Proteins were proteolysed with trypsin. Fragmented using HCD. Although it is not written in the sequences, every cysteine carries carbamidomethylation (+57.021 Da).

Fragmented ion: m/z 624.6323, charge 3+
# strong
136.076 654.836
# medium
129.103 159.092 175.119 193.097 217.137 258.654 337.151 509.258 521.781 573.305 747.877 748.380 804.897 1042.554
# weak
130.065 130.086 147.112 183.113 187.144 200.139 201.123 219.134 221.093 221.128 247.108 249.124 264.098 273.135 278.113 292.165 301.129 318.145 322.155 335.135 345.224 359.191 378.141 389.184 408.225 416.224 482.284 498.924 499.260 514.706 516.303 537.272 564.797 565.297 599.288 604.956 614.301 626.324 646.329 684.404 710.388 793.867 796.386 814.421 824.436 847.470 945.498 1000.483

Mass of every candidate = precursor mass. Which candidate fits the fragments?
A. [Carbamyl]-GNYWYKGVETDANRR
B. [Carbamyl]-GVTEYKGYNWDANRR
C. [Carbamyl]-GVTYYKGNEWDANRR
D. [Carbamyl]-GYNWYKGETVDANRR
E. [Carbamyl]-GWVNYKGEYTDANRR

D, peptide [Carbamyl]-GYNWYKGETVDANRR. A count of matched b and y ions gives 8 for A, 3 for B, 3 for C, 11 for D and 3 for E.

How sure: 99%
Ion assignments:
136.076: imm(Y)
159.092: imm(W)
175.119: y1
183.113: int. TV-H2O
201.123: int. TV
258.654: y4²⁺
264.098: b2
273.135: int. NW-CO
278.113: int. YN
292.165: int. YK
301.129: int. NW
378.141: b3
416.224: y7²⁺
498.924: y12³⁺
499.260: y12³⁺ isotope
509.258: y9²⁺
516.303: y4
564.797: y10-NH3²⁺
565.297: y10-NH3²⁺ isotope
573.305: y10²⁺
614.301: y5-NH3
646.329: y11-NH3²⁺
654.836: y11²⁺
747.877: y12²⁺
748.380: y12²⁺ isotope
796.386: y13-NH3²⁺
804.897: y13²⁺
814.421: y7-NH3
1000.483: y9-NH3